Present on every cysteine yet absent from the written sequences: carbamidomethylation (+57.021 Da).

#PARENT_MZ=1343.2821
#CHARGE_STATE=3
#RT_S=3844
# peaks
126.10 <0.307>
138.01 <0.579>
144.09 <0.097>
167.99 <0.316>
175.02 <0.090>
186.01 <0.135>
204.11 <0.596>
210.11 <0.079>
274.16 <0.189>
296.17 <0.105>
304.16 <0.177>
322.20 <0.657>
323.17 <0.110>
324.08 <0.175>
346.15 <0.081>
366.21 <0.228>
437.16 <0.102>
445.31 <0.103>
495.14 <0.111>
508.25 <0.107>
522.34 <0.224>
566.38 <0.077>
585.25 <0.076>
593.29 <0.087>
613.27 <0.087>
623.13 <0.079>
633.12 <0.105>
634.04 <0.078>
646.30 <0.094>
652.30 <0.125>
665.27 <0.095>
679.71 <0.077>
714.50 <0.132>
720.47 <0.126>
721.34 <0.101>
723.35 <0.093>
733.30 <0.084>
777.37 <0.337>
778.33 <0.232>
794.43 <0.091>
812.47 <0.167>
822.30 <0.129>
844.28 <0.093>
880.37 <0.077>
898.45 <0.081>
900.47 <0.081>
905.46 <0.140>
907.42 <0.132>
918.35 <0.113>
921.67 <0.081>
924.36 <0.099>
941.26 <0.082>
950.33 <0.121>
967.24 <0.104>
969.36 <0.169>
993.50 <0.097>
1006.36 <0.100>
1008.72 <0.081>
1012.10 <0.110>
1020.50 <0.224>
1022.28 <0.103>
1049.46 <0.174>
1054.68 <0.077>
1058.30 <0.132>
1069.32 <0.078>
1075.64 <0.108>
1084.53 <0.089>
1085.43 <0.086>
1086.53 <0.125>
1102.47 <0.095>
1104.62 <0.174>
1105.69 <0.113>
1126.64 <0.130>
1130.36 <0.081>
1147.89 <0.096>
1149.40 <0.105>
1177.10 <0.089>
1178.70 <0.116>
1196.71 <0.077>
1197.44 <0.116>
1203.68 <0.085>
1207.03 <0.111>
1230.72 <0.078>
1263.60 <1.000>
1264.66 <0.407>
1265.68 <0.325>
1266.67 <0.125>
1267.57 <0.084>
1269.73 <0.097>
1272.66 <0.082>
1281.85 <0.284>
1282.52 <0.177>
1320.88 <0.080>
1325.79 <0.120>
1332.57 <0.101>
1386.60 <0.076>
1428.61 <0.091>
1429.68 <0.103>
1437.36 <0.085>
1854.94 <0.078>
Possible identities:
#1 SPHWGSTYSVSVVETDYDQYALLYSQ[Deamidated]GSKGPGEDFR via the M+1 peak 85%
#2 SPHWGSTYSVSVVETDYDQ[Deamidated]YALLYSQGSKGPGEDFR via the M+1 peak 5%
PTMs: deamidation on Q26
Chemical formula: C180H256N44O62
Explained intensity: 22%
Bond coverage: 14 of 35
Protein match: Prostaglandin-H2 D-isomerase (PTGDS, P41222)
Residues: 109-144
Measured neutral mass: 4026.824 Da (M+1 peak)
Ions assigned for the first candidate: 175.02 y1, 210.11 y3-H2O++, 304.16 b3-H2O or y2-H2O, 322.20 y2 or b3, 437.16 y3, 508.25 b4, 566.38 y4, 623.13 y5, 652.30 b6, 720.47 y6, 777.37 y7, 898.45 b8-H2O, 905.46 y8, 1049.46 y10, 1084.53 b10-H2O, 1102.47 b10, 1178.70 y11 or b21-NH3++, 1196.71 y21-H2O++, 1281.85 y34+++, 1320.88 y23++, 1428.61 y13

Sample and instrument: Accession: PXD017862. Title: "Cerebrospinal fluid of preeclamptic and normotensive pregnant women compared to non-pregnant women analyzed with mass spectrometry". Species: Homo sapiens. Recorded for this sample: material: cerebrospinal fluid; clinical group: non-pregnant. Enzyme: trypsin. The instrument in this experiment was Orbitrap Fusion Lumos; ions were fragmented by HCD. MS2 resolution: low (0.5 m/z tolerance).